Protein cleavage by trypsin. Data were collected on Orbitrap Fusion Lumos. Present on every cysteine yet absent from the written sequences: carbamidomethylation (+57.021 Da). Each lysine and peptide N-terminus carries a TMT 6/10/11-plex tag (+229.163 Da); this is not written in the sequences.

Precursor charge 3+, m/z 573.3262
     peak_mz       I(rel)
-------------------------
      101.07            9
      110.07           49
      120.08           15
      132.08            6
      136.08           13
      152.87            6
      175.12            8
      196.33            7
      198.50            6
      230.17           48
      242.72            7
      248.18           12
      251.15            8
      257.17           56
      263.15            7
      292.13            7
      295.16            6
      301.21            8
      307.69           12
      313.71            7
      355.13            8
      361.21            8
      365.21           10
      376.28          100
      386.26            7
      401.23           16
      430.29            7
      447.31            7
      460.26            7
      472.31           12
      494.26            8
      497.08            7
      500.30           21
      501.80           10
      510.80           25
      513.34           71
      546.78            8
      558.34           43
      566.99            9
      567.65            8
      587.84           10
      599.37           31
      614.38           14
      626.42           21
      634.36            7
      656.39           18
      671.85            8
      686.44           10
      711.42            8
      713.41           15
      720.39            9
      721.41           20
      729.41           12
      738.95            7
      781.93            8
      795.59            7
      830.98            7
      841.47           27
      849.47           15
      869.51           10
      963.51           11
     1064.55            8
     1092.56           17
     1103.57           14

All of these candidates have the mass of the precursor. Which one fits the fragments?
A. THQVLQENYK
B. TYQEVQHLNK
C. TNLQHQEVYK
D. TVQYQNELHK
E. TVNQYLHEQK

D fits best. b and y ion matches: 2 for A, 2 for B, 3 for C, 13 for D and 3 for E.

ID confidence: 0.99
Assigned peaks: [(101.07, "imm Q"), (110.07, "imm H"), (136.08, "imm Y"), (230.17, "intact tag"), (251.15, "int LH"), (257.17, "y2^2"), (292.13, "int QY"), (313.71, "y3^2"), (376.28, "y1"), (430.29, "b2"), (513.34, "y2"), (558.34, "b3"), (567.65, "prec-NH3^3"), (626.42, "y3"), (671.85, "b9^2"), (721.41, "b4"), (849.47, "b5"), (869.51, "y5"), (963.51, "b6"), (1064.55, "a7"), (1092.56, "b7")]